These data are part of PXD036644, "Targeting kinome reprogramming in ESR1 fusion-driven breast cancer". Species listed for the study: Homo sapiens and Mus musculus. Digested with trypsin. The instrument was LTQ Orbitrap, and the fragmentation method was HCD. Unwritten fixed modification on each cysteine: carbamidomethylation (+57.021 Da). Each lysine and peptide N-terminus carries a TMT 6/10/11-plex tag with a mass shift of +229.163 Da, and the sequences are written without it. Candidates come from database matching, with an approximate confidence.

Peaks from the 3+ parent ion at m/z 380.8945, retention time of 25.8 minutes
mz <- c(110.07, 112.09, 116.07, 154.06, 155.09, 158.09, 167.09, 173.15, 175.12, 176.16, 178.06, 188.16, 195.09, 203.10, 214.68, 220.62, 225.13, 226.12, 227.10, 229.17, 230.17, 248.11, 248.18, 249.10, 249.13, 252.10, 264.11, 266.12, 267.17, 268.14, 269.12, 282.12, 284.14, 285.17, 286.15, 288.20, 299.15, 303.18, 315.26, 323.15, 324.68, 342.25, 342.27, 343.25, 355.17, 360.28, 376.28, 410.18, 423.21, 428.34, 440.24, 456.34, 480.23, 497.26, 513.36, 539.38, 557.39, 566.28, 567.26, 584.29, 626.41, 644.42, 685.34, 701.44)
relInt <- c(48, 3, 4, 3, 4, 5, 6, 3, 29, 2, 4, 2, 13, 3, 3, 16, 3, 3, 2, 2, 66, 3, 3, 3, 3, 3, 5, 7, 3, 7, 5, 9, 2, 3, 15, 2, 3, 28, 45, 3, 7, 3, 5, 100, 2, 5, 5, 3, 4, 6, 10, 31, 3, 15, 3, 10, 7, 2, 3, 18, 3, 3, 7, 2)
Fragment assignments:
| m/z | ion |
|---|---|
| 175.12 | y1 +R |
| 303.18 | y2 +Q |
| 440.24 | y3 +H |
| 220.62 | y3++ |
| 497.26 | y4 +G |
| 249.13 | y4++ |
| 584.29 | y5 +S |
| 685.34 | y6 +T |
| 343.25 | b1 +I |
| 456.34 | b2 +I |
| 557.39 | b3 +T |
| 644.42 | b4 +S |
| 701.44 | b5 +G |
| 158.09 | y1-NH3 |
| 285.17 | y2-H2O |
| 286.15 | y2-NH3 |
| 423.21 | y3-NH3 |
| 480.23 | y4-NH3 |
| 566.28 | y5-H2O |
| 567.26 | y5-NH3 |
| 284.14 | y5-NH3++ |
| 539.38 | b3-H2O |
| 626.41 | b4-H2O |
| 315.26 | a1 |
| 428.34 | a2 |
| 167.09 | int. GH-CO |
| 195.09 | int. GH |
| 264.11 | int. SGH-H2O |
| 266.12 | int. HQ |
| 282.12 | int. SGH |
| 323.15 | int. GHQ |
| 410.18 | int. SGHQ |
| 110.07 | H immonium |
| 112.09 | R-NH3 immonium |
| 230.17 | whole tag |
First choice: IITSGHQR (confidence 0.99)
Modified residues: only the fixed ones
Elemental formula: C46[13C]4H86N15[15N]O14
Intensity explained: 85%
Backbone bonds with an ion: 7 of 7
Precursor neutral mass: 1139.662 Da